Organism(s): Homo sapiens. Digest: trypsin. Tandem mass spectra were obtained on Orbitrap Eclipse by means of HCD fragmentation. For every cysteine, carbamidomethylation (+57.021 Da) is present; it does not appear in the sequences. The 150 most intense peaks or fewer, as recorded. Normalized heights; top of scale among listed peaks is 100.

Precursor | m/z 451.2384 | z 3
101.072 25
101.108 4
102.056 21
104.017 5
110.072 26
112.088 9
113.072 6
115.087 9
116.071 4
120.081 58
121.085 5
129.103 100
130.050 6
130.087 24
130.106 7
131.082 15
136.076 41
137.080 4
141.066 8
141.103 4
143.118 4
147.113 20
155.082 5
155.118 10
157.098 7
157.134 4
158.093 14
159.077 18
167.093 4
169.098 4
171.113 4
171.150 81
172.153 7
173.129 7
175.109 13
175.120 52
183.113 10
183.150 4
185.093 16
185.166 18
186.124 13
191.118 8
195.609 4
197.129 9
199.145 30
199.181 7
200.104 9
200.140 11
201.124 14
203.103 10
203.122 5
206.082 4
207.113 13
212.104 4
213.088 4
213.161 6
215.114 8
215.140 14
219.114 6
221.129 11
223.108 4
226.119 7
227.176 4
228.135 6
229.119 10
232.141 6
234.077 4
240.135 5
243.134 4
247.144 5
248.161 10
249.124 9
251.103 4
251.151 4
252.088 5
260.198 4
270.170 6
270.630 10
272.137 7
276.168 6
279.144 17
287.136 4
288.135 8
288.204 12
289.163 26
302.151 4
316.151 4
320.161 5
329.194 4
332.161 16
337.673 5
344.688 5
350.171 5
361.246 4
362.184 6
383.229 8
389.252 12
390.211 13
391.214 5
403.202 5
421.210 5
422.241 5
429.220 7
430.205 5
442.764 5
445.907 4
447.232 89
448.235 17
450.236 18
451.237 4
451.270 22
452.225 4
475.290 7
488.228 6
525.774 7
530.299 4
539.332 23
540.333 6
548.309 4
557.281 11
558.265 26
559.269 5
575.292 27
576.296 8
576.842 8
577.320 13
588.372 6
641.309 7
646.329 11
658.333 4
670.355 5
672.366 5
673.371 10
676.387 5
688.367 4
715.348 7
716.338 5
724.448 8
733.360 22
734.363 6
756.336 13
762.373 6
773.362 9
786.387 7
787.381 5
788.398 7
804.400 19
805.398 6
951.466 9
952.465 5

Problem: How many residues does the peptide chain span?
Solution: It has 14 residues.

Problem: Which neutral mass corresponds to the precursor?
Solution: From (m/z − 1.00728) × 3 we get 1350.693 Da.

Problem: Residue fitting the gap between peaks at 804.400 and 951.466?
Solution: Gap: 147.066 | Match: phenylalanine (F) | Residue mass: 147.068

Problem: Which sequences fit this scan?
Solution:
#1 VVTTFASAQGTGGR (99%)

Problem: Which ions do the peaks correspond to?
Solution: [(101.072, "Imm-Q"), (112.088, "Imm-R-NH3"), (120.081, "Imm-F"), (121.085, "Imm-F isotope"), (158.093, "y1-NH3"), (171.150, "a2"), (172.153, "a2 isotope"), (175.120, "y1"), (195.609, "y4++"), (199.145, "b2"), (215.114, "y2-NH3"), (232.141, "y2"), (272.137, "y3-NH3"), (279.144, "y6-H2O++"), (287.136, "int SAQ"), (289.163, "y3"), (302.151, "int TFA-H2O"), (320.161, "int TFA"), (332.161, "int TTF-H2O"), (350.171, "int TTF"), (383.229, "b4-H2O"), (390.211, "y4"), (391.214, "y4 isotope"), (421.210, "int TTFA"), (429.220, "y5-H2O"), (430.205, "y5-NH3"), (447.232, "y5"), (448.235, "y5 isotope"), (451.237, "prec+++"), (530.299, "b5-H2O"), (548.309, "b5"), (557.281, "y6-H2O"), (558.265, "y6-NH3"), (559.269, "y6-NH3 isotope"), (575.292, "y6"), (576.296, "y6 isotope"), (646.329, "y7"), (688.367, "b7-H2O"), (715.348, "y8-H2O"), (716.338, "y8-NH3"), (733.360, "y8"), (734.363, "y8 isotope"), (786.387, "y9-H2O"), (804.400, "y9"), (805.398, "y9 isotope"), (951.466, "y10"), (952.465, "y10 isotope")]